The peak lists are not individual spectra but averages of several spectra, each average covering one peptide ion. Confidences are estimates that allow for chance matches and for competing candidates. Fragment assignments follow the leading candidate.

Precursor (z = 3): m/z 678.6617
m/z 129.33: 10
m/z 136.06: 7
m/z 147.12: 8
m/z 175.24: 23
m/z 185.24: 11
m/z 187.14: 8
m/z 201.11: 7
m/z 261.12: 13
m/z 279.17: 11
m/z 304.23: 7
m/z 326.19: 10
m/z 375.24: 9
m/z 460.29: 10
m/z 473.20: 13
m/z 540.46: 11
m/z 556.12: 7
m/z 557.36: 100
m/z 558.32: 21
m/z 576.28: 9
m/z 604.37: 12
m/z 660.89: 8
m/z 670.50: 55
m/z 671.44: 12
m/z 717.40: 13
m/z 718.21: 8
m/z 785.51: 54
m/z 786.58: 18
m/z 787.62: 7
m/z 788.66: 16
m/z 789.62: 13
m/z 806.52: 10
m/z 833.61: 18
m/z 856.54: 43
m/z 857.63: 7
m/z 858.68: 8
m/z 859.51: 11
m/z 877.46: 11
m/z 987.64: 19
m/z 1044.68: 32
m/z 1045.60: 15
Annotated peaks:
ion	m/z
y1	175.24
y5++	279.17
y2	304.23
y4	460.29
b4-H2O	473.20
y5-NH3	540.46
y5	557.36
y5 isotope	558.32
b5-H2O	604.37
y6	670.50
y6 isotope	671.44
b6-H2O	717.40
b6-H2O isotope	718.21
y7	785.51
y7 isotope	786.58
b7	806.52
y8	856.54
y8 isotope	857.63
b8-H2O	859.51
b8	877.46
y9	987.64
y10	1044.68
y10 isotope	1045.60
Best hit: ETMEMLAALGMADLPGVER 99%
PTMs: none
Calculated monoisotopic mass: 2032.9632 Da
Share of listed intensity explained: 76%
Stretches of unproven order: E1-A7, G16-V17

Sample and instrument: Sample origin: Zea mays. Ions fragmented via HCD. Fragment tolerance: 0.5 m/z.